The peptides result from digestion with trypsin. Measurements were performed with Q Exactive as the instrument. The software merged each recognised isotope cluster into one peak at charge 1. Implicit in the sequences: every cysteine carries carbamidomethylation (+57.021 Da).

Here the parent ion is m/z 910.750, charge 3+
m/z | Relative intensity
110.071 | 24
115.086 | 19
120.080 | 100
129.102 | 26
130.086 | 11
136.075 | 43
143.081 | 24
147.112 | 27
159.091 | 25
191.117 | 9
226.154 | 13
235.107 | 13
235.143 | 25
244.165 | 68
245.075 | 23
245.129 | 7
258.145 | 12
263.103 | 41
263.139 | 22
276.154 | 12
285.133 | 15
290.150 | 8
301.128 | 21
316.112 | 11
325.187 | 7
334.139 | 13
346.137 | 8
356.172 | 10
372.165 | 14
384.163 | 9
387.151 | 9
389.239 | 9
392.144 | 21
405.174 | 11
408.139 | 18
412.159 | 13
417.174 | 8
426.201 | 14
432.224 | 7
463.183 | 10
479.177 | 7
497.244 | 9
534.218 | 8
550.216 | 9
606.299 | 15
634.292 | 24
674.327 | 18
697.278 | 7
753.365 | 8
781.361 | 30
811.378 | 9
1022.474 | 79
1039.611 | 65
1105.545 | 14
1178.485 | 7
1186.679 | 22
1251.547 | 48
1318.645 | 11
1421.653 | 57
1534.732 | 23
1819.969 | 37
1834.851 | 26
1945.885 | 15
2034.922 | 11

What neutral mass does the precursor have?
That works out to 2729.228 Da: (m/z − 1.00728) × 3.

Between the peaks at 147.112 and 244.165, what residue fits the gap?
The gap amounts to 97.053; the matching residue is proline (P) at residue mass 97.053.

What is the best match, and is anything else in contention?
AAFDEYAQGGWIGLGGDPNHGGQGMPK - confident, 99%

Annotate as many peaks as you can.
110.071 imm H, 115.086 a2, 120.080 imm F, 129.102 y1-H2O, 130.086 y1-NH3, 136.075 imm Y, 143.081 b2, 147.112 y1, 159.091 imm W, 226.154 y2-H2O, 235.107 int. YA, 244.165 y2, 245.075 int. DE, 263.103 int. FD, 290.150 b3, 301.128 int. GGW, 334.139 int. AFD, 392.144 int. FDE, 405.174 b4, 408.139 int. DEY, 432.224 y4, 463.183 int. AFDE, 479.177 int. DEYA, 534.218 b5, 674.327 y7, 697.278 b6, 811.378 y8, 1022.474 y10, 1178.485 b11-H2O, 1251.547 y13, 1421.653 y15, 1534.732 y16, 1834.851 y19, 1945.885 y20-NH3

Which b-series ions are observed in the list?
b2, b3, b4, b5 and b6.

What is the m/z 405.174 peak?
m/z 405.174 is labelled b4, which refers to the first 4 residues (AAFD), charge 1+.

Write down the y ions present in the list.
y1, y2, y4, y7, y8, y10, y13, y15, y16 and y19.

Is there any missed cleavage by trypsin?
Count: 0.